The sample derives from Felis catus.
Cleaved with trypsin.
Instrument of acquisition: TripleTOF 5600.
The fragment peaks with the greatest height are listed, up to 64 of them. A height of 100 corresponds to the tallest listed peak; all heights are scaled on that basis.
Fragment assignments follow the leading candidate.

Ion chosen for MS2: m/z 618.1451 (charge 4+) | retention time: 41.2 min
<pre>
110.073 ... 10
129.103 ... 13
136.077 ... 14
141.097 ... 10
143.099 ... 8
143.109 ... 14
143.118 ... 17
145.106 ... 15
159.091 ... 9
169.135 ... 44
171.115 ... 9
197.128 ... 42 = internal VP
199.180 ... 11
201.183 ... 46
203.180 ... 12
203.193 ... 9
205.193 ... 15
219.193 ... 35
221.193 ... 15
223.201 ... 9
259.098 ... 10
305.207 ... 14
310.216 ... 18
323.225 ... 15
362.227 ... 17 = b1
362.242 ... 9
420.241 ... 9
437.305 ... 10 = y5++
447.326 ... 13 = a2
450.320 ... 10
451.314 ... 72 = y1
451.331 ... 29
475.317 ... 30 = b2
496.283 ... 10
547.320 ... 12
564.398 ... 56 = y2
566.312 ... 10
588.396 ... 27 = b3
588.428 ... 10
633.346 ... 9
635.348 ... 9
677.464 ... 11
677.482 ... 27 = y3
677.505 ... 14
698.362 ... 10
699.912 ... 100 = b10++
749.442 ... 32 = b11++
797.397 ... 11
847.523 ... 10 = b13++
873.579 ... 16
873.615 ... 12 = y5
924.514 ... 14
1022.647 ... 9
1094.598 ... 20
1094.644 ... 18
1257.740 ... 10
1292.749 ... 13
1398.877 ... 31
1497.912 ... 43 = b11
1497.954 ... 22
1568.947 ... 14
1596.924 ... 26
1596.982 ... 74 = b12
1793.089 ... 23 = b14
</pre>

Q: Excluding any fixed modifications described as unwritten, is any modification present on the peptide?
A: Yes. Modification entry: an iTRAQ 8-plex tag on the N-terminus and an iTRAQ 8-plex tag on K17.

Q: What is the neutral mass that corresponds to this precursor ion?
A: 2468.551 Da; that is (m/z − 1.00728) times 4.

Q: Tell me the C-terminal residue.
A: K (lysine).

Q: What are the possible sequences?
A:
#1 (itraq8)-GLLLPSRLEDVVPVILK(itraq8) (99%)

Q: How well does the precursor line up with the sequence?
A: The theoretical m/z is 618.1462, which gives an error of -1.7 ppm.

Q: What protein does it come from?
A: Tubulin-specific chaperone D (TBCD, A0ABI7WK70), residues 430 to 446.